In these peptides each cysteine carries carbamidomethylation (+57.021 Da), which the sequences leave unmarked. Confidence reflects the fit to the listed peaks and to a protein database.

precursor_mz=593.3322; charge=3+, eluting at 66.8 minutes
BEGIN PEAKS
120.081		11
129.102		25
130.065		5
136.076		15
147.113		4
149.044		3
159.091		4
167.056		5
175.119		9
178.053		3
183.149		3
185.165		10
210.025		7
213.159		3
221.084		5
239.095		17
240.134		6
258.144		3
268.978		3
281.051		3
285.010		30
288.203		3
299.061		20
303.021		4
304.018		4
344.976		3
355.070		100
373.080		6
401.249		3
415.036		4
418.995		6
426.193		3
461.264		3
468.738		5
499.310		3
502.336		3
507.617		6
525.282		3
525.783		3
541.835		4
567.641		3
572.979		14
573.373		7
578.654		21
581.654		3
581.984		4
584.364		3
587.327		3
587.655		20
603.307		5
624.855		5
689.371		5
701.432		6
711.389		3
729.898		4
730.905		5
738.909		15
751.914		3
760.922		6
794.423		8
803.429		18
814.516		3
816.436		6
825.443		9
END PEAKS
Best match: KEVEVVEIIQATIIR + a potassium ion in place of a proton (+37.956 Da) (site open)
Match confidence: 90%
From protein: Major vault protein (MVP, Q14764) | Location: 155-169
Peak labels: y1 at 175.12 | b2-H2O at 240.13 | b2 at 258.14 | y2 at 288.20 | b7++ at 426.19 | y4 at 502.34 | y13+++ at 507.62 | y5 at 573.37 | prec-H2O+++ at 587.33 | prec-NH3+++ at 587.66 | b10++ at 603.31 | y6 at 701.43 | y12++ at 711.39 | y13-H2O++ at 751.91 | y13++ at 760.92 | y7 at 814.52 | y14-H2O++ at 816.44 | y14++ at 825.44

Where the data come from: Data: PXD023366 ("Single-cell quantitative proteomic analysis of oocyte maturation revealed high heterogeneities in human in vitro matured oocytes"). Taxon: Homo sapiens. Sample conditions: material: oocyte (single cell); time: germinal vesicle stage; treatment: none (immature). Digestion: trypsin. Instrument used: Q Exactive HF. Fragmentation used: HCD.